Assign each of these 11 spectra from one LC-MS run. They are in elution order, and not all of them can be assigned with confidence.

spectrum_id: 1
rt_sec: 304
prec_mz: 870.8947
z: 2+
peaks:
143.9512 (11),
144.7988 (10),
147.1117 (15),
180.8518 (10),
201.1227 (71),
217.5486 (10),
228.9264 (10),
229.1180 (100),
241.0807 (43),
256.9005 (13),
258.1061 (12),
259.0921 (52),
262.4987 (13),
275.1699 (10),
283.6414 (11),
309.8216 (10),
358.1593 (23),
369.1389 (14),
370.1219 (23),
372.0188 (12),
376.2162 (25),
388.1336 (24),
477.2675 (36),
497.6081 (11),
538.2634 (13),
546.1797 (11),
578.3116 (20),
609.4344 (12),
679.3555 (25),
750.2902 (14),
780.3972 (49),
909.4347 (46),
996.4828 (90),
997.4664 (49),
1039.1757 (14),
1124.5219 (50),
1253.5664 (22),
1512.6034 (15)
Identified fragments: {"y(1) +K": 147.1117, "y(2) +Q": 275.1699, "y(3) +T": 376.2162, "y(4) +T": 477.2675, "y(5) +T": 578.3116, "y(6) +T": 679.3555, "y(7) +T": 780.3972, "y(8) +E": 909.4347, "y(9) +S": 996.4828, "y(10) +Q": 1124.5219, "y(11) +E": 1253.5664, "b(2) +VE": 229.1180, "b(3) +E": 358.1593, "a(2)": 201.1227, "internal EE-H2O": 241.0807, "internal EQ": 258.1061, "internal EE": 259.0921, "internal EEE-H2O": 370.1219, "internal EEE": 388.1336}
Top hit: VEEEEQSETTTTTQK with an M+1 precursor, firm, 99%

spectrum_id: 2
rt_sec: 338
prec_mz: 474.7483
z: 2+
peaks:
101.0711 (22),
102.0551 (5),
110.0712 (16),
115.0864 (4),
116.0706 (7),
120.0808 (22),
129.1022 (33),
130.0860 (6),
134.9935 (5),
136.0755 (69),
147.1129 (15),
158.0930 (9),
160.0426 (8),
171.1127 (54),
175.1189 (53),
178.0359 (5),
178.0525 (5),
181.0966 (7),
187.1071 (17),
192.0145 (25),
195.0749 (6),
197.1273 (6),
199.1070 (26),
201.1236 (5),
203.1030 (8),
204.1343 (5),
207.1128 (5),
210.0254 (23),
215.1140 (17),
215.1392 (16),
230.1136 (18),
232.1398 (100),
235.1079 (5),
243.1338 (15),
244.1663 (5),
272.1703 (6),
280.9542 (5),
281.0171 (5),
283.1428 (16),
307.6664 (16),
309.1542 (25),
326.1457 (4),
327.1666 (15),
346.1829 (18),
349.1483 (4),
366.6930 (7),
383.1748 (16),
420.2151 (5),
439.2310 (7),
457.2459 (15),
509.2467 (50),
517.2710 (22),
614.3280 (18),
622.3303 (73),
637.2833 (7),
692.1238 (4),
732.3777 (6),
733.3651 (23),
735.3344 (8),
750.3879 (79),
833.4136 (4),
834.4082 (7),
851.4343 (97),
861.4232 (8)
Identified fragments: {"y(1) +R": 175.1189, "y(2) +G": 232.1398, "y(3) +N": 346.1829, "y(4) +Y": 509.2467, "y(5) +L": 622.3303, "y(6) +Q": 750.3879, "y(7) +T": 851.4343, "b(2) +PT": 199.1070, "b(3) +Q": 327.1666, "y(1)-NH3": 158.0930, "y(2)-NH3": 215.1140, "y(6)-NH3": 733.3651, "y(7)-NH3": 834.4082, "b(2)-H2O": 181.0966, "b(3)-H2O": 309.1542, "a(2)": 171.1127, "internal TQ": 230.1136, "imm. Q": 101.0711, "imm. Y": 136.0755}
Top hit: PTQLYNGR, firm, 99%

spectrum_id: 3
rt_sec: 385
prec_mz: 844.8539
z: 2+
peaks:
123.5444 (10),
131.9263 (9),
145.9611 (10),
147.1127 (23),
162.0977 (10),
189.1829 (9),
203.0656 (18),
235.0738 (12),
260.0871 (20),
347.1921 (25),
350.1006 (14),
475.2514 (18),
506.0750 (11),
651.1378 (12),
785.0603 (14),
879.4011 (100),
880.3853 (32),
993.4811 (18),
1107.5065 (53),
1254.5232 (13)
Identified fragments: {"y(1) +K": 147.1127, "y(3) +AE": 347.1921, "y(4) +Q": 475.2514, "y(8)": 879.4011, "y(10) +DI": 1107.5065, "b(2) +SD": 203.0656, "b(3) +G": 260.0871, "internal SM(+15.99)": 235.0738, "internal SM(+15.99)D": 350.1006}
Top hit: SDGSSM(+15.99)DIDSTTQAEK with an M+1 precursor, good, 90%

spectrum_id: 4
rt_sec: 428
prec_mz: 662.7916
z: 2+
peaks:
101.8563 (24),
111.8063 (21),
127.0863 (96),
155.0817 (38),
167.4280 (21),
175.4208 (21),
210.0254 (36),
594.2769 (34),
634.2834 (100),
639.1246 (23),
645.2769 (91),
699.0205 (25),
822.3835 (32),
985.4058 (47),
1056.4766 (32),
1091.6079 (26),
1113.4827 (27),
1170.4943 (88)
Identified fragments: {"y(6)": 594.2769, "y(8) +DL": 822.3835, "y(9) +M(+31.99)": 985.4058, "y(10) +A": 1056.4766, "y(11) +G": 1113.4827, "y(12) +G": 1170.4943, "y(13)^2+ +P": 634.2834, "b(2) +GP": 155.0817, "a(2)": 127.0863}
Top hit: GPGGAM(+31.99)DLTSSGSR, good, 90%

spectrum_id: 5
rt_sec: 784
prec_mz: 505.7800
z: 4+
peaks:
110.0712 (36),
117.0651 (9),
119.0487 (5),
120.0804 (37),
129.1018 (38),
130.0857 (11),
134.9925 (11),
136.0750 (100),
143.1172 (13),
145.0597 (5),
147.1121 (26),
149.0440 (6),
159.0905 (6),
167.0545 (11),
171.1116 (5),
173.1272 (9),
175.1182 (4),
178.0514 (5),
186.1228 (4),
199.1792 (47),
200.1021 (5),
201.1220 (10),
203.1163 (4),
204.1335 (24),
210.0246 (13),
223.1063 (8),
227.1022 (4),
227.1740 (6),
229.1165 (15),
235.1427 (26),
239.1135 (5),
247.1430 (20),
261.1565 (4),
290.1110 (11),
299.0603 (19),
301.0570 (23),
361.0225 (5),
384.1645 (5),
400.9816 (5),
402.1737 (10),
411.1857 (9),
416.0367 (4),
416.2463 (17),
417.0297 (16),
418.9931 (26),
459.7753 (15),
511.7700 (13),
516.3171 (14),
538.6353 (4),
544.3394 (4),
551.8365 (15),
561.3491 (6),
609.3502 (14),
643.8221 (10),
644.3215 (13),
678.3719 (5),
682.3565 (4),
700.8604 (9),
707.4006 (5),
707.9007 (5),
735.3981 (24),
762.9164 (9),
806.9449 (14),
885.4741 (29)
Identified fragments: {"y(1) +K": 147.1121, "y(4) +PTA": 416.2463, "y(5) +K": 544.3394, "y(10)^2+": 561.3491, "y(12)^2+ +YE": 707.4006, "y(14)^2+ +AQ": 806.9449, "b(2) +GS": 145.0597, "y(1)-H2O": 129.1018, "y(1)-NH3": 130.0857, "y(2)-NH3": 201.1220, "y(13)-NH3^2+": 762.9164, "b(3)-H2O": 290.1110, "a(2)": 117.0651, "imm. H": 110.0712, "imm. Y": 136.0750, "y(12)^2+ 13C": 707.9007}
Top hit: GSYVAQYEHTLLLKPTAK with an M+1 precursor, good, 90%

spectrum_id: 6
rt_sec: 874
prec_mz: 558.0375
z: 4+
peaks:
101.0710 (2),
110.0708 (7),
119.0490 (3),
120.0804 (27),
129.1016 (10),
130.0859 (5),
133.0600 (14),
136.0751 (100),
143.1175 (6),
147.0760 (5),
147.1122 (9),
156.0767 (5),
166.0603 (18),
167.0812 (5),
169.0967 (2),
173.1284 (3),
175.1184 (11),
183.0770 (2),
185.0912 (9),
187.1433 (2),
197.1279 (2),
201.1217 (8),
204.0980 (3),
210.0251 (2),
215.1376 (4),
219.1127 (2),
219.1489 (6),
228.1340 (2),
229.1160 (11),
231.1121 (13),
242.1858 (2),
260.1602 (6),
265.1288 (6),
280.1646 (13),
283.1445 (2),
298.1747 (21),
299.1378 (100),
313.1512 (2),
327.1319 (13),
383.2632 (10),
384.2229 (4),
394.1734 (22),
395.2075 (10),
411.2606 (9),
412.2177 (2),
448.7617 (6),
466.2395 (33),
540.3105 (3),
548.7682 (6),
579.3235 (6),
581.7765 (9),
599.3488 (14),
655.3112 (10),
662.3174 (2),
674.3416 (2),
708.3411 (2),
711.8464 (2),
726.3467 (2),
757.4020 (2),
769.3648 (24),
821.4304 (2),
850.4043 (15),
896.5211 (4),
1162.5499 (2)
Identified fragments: {"y(1) +R": 175.1184, "y(4) +AGY": 466.2395, "y(5) +I": 579.3235, "b(2) +VE": 229.1160, "b(11)^2+": 662.3174, "b(12)^2+ +V": 711.8464, "b(13)^2+ +D": 769.3648, "a(2)": 201.1217, "imm. H": 110.0708, "imm. F": 120.0804, "imm. Y": 136.0751}
Top hit: VEFPIKNEH(+57.02)GDVDIIAGYR, speculative, 10% or VEFPIKNEHGD(+57.02)VDIIAGYR, speculative, 10% or VEFPIKNE(+57.02)HGDVDIIAGYR, speculative, 10% or other, fair, 70%
The doubt is over which residue is modified.

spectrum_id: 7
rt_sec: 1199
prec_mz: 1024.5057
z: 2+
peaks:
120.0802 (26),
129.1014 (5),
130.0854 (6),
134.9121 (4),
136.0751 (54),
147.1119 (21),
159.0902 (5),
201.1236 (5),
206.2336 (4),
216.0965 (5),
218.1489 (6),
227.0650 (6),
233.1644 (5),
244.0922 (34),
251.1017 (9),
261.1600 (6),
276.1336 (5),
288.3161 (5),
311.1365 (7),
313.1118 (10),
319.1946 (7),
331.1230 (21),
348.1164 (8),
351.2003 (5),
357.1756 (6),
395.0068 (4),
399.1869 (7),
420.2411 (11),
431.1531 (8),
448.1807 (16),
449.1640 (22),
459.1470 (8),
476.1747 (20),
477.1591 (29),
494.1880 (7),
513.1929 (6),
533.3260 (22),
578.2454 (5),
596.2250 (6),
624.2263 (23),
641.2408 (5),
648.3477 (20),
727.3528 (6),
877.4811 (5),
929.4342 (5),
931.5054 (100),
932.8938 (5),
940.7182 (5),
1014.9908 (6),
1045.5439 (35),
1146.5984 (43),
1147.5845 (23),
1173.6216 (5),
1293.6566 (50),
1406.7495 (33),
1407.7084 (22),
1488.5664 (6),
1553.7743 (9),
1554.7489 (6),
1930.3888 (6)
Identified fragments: {"y(1) +K": 147.1119, "y(2) +A": 218.1489, "y(3) +T": 319.1946, "y(4) +T": 420.2411, "y(5) +L": 533.3260, "y(6) +D": 648.3477, "y(9) +PSV": 931.5054, "y(10) +N": 1045.5439, "y(11) +T": 1146.5984, "y(12) +F": 1293.6566, "y(13) +L": 1406.7495, "b(2) +QD": 244.0922, "b(3) +S": 331.1230, "b(4) +Y": 494.1880, "b(5) +F": 641.2408, "y(1)-H2O": 129.1014, "y(1)-NH3": 130.0854, "y(2)-NH3": 201.1236, "b(2)-NH3": 227.0650, "b(3)-H2O": 313.1118, "b(4)-H2O": 476.1747, "b(4)-NH3": 477.1591, "b(5)-NH3": 624.2263, "a(2)": 216.0965, "parent-H2O^2+": 1014.9908, "internal FL-CO": 233.1644, "internal SY": 251.1017, "internal FL": 261.1600, "internal YF": 311.1365, "internal PSVD": 399.1869, "internal DSYF": 513.1929, "imm. F": 120.0802, "imm. Y": 136.0751}
Top hit: QDSYFLFTNPSVDLTTAK with an M+1 precursor, firm, 99%

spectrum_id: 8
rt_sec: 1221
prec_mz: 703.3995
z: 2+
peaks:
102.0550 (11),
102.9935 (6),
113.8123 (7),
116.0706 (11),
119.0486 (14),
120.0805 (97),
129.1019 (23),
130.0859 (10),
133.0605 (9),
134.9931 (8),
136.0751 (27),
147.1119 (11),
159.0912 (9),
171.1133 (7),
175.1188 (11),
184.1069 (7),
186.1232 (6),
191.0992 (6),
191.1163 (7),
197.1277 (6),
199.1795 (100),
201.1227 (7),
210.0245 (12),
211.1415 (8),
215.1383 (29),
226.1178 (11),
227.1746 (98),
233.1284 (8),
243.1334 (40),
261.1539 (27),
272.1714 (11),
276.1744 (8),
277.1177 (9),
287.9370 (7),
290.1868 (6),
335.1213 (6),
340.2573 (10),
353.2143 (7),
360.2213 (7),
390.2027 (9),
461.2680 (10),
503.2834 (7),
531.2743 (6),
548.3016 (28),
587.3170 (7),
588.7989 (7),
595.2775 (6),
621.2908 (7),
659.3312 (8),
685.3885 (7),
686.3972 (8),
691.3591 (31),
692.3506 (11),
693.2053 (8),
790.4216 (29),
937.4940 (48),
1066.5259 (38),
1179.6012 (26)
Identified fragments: {"y(1) +K": 147.1119, "y(2) +N": 261.1539, "y(3) +V": 360.2213, "y(4) +T": 461.2680, "y(5) +S": 548.3016, "y(6) +E(+14.02)": 691.3591, "y(7) +V": 790.4216, "y(8) +F": 937.4940, "y(9) +E": 1066.5259, "b(2) +LL": 227.1746, "b(3) +L": 340.2573, "y(1)-H2O": 129.1019, "y(1)-NH3": 130.0859, "y(5)-NH3": 531.2743, "a(2)": 199.1795, "internal TV": 201.1227, "internal LE-CO": 215.1383, "internal LE": 243.1334, "internal EF": 277.1177, "internal LEF": 390.2027, "internal LLEF": 503.2834, "imm. E": 102.0550, "imm. F": 120.0805}
Top hit: LLLEFVE(+14.02)STVNK, good, 90%

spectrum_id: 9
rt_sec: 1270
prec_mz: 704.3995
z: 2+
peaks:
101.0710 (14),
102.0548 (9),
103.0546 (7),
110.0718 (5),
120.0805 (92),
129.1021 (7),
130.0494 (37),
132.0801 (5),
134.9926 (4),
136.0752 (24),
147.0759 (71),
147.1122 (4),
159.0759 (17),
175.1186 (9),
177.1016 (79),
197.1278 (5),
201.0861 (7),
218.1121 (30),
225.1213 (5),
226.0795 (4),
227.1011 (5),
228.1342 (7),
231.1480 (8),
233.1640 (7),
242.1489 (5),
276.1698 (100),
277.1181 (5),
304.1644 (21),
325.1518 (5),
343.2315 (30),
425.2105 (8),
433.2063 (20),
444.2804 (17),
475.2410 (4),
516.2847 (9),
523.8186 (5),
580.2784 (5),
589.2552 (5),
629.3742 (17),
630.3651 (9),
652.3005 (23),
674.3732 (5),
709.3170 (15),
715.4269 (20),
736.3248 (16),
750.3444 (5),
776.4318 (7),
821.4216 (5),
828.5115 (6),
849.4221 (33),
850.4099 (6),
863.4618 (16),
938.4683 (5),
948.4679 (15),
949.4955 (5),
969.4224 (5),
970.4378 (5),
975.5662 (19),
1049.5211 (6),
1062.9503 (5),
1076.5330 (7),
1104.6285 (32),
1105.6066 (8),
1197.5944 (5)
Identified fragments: {"y(1) +K": 147.1122, "y(3) +PV": 343.2315, "y(4) +T": 444.2804, "y(7) +SAI": 715.4269, "y(8) +I": 828.5115, "y(10) +EF": 1104.6285, "b(2) +(+57.02)-FV": 304.1644, "b(3) +E": 433.2063, "b(4) +F": 580.2784, "y(1)-H2O": 129.1021, "a(1)": 177.1016, "a(2)": 276.1698, "internal SA": 159.0759, "internal PV": 197.1278, "internal EF": 277.1181, "imm. E": 102.0548, "imm. F": 120.0805}
Top hit: (+57.02)-FVEFISAITPVK, fair, 70% or other, speculative, 30%

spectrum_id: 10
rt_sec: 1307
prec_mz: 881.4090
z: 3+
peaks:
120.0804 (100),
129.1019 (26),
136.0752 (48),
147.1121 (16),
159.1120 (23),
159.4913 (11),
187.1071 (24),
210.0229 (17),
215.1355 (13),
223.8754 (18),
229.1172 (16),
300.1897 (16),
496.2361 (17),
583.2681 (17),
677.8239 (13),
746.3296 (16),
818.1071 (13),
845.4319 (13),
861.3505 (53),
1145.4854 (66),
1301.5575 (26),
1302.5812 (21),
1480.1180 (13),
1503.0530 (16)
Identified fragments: {"y(1) +K": 147.1121, "y(4) +SFD": 496.2361, "y(5) +S": 583.2681, "y(6) +Y": 746.3296, "y(7) +D": 861.3505, "b(2) +SV": 187.1071, "b(3) +I": 300.1897, "y(1)-H2O": 129.1019, "a(2)": 159.1120, "internal TI": 215.1355, "internal ID": 229.1172, "imm. F": 120.0804, "imm. Y": 136.0752}
Top hit: SVIGDM(+15.99)ISFC(+57.02)TIGVGNIDYSSFDK with an M+1 precursor, good, 90%

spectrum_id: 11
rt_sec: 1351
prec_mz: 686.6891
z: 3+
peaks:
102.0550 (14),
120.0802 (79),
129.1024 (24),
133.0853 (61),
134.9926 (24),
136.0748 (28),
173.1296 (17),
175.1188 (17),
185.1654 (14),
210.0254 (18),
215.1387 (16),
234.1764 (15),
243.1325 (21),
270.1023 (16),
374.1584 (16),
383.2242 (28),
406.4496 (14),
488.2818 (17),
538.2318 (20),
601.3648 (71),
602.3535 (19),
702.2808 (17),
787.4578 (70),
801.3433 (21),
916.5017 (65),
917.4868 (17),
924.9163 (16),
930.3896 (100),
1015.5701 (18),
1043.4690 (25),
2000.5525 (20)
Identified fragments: {"y(1) +R": 175.1188, "y(4) +DVV": 488.2818, "y(5) +L": 601.3648, "y(7) +SV": 787.4578, "y(8) +E": 916.5017, "y(9) +V": 1015.5701, "b(6)": 702.2808, "b(7) +V": 801.3433, "b(8) +E": 930.3896, "b(9) +L": 1043.4690, "internal EL-CO": 215.1387, "internal EL": 243.1325, "imm. E": 102.0550, "imm. Y": 136.0748}
Top hit: GH(+57.02)YTEGVELVESVLDVVR, speculative, 30% or (+57.02)-GHYTEGVELVESVLDVVR, speculative, 20% or GHYTE(+57.02)GVELVESVLDVVR, speculative, 20% or other, speculative, 30%
The doubt is over which residue is modified.

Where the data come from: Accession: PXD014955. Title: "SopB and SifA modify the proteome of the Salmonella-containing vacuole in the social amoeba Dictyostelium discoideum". The study's record names Dictyostelium discoideum and Salmonella enterica subsp. enterica serovar Typhimurium str. 14028S. Sample conditions: fraction: gel slice 5. Digestion was done with trypsin. Spectra were acquired by HCD fragmentation; the instrument was Q Exactive.